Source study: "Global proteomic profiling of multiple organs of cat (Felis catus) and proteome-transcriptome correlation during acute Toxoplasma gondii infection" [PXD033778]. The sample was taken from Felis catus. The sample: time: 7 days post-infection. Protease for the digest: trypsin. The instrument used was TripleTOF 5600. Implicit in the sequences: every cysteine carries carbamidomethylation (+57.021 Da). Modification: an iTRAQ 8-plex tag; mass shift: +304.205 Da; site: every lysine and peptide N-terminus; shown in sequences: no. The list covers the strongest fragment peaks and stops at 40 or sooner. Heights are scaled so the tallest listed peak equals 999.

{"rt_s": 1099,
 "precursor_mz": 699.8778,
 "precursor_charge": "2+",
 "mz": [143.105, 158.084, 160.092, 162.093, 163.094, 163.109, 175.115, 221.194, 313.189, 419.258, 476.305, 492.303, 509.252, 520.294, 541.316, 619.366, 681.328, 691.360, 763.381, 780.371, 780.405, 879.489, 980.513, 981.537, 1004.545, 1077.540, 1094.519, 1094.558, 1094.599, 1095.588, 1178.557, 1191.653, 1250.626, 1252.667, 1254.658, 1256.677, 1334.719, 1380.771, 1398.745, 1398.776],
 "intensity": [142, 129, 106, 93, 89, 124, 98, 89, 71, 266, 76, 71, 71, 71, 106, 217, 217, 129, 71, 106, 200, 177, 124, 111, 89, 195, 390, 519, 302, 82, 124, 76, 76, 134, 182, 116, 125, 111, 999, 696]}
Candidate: NTVVATGGYGR (90%)
Calculated monoisotopic mass: 1397.7570 Da | Protein: Succinate dehydrogenase [ubiquinone] flavoprotein subunit, mitochondrial (SDHA, A0ABI7VTC6) | Location: 263-273 | Organism: Felis catus | Measured neutral mass: 1397.741 Da | Stretches of unproven order: A5-T6, G7-R11
Peak labels:
* 419.258 = b1+
* 619.366 = b3+
* 681.328 = y7+
* 780.405 = y8+
* 691.360 = prec-NH3++
* 980.513 = y10+
* 763.381 = y8-NH3+
* 492.303 = a2+
* 509.252 = y5+
* 520.294 = b2+